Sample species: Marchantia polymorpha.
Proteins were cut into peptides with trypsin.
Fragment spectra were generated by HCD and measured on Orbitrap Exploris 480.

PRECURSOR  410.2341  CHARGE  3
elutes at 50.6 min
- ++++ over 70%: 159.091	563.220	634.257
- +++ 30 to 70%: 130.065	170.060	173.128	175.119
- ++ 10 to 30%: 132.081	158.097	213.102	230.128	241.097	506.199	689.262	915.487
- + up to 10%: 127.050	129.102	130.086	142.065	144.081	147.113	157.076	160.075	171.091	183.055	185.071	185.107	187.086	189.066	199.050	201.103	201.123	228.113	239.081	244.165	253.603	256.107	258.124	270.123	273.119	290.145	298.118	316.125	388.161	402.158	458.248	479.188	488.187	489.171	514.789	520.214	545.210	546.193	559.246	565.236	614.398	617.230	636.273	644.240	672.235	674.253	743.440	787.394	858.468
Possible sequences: {"SLIGDETRPLK": 0.90}
PTMs: none
Precursor error: -1.5 ppm
Cleavages seen: 6 of 10
Observed mass: 1227.680 Da
Residues the ladder does not order: S1-L2, T7-L10
Labelled peaks: 129.102 is y1-H2O | 130.086 is y1-NH3 | 147.113 is y1 | 173.128 is a2 | 201.123 is b2 | 458.248 is y8++ | 514.789 is y9++ | 614.398 is y5 | 743.440 is y6 | 858.468 is y7 | 915.487 is y8